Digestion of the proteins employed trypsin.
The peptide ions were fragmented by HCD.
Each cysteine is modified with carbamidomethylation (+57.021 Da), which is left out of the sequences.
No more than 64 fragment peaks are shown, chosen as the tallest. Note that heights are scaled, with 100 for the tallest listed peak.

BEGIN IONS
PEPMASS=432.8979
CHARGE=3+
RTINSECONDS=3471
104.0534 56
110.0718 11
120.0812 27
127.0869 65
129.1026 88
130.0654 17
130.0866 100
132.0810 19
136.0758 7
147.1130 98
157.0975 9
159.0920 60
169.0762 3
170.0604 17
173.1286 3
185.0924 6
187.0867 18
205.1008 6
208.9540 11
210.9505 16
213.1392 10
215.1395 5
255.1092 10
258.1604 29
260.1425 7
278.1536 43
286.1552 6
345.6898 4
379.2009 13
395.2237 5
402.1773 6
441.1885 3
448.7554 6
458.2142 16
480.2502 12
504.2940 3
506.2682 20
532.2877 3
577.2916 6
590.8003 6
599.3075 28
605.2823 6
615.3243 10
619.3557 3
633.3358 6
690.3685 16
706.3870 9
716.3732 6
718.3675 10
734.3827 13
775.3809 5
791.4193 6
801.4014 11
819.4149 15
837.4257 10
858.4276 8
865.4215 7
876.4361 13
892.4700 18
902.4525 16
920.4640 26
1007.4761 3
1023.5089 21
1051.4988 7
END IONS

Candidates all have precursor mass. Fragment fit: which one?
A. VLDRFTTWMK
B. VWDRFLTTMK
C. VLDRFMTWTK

Answer: B (VWDRFLTTMK).

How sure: high, 99%
Explained peaks:
104.0534  imm. M
120.0812  imm. F
129.1026  y1-H2O
130.0866  y1-NH3
147.1130  y1
159.0920  imm. W
215.1395  internal LT
258.1604  a2
260.1425  y2-H2O
278.1536  y2
286.1552  b2
379.2009  y3
448.7554  y7²⁺
458.2142  internal WDR
480.2502  y4
506.2682  y8²⁺
532.2877  internal DRFL
590.8003  y9-NH3²⁺
599.3075  y9²⁺
605.2823  internal WDRF